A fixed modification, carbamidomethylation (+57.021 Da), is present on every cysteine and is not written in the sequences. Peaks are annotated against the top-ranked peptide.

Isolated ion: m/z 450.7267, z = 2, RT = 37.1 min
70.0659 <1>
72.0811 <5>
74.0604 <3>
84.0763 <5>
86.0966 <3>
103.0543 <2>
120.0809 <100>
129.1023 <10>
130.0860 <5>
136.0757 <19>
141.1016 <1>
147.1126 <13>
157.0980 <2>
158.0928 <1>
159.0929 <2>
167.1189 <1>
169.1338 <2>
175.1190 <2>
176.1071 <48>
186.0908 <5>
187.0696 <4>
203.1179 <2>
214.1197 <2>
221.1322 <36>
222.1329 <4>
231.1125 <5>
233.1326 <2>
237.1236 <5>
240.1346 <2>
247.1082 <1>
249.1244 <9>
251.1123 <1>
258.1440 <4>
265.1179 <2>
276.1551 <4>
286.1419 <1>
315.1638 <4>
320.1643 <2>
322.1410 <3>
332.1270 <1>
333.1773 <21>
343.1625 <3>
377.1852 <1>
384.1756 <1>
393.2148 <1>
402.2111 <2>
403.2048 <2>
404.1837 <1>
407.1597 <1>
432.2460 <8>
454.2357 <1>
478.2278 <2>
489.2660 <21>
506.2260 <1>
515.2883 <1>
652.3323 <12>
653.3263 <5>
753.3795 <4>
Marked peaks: 147.1126 (y1); 276.1551 (y2); 333.1773 (y3); 432.2460 (y4); 489.2660 (y5); 652.3323 (y6); 753.3795 (y7); 249.1244 (b2); 129.1023 (y1-H2O); 130.0860 (y1-NH3); 258.1440 (y2-H2O); 315.1638 (y3-H2O); 231.1125 (b2-H2O); 221.1322 (a2); 157.0980 (int(GV)); 187.0696 (int(GE)); 214.1197 (int(GVG)); 237.1236 (int(TY-CO)); 247.1082 (int(TY-H2O)); 265.1179 (int(TY)); 286.1419 (int(VGE)); 322.1410 (int(TYG)); 343.1625 (int(GVGE)); 377.1852 (int(YGVG)); 72.0811 (imm. V); 74.0604 (imm. T); 120.0809 (imm. F); 136.0757 (imm. Y); 222.1329 (a2 isotope)
Ranked matches:
#1 FTYGVGEK (99%)
Theoretical neutral mass: 899.4389 Da
Mass error: -0.0 ppm
Intensity explained: 75%
Cleavages seen: 7 of 7
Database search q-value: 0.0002
Organism: Streptococcus pneumoniae
Neutral mass: 899.439 Da

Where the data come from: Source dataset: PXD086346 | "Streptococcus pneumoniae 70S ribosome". In terms of species, the sample is from Streptococcus pneumoniae TIGR4. Recorded for this sample: strain: TIGR4; material: purified 70S ribosome; genotype: wild type; extract: in-gel trypsin digest, three gel slices. Proteins were proteolysed with trypsin. Instrument = Q Exactive HF.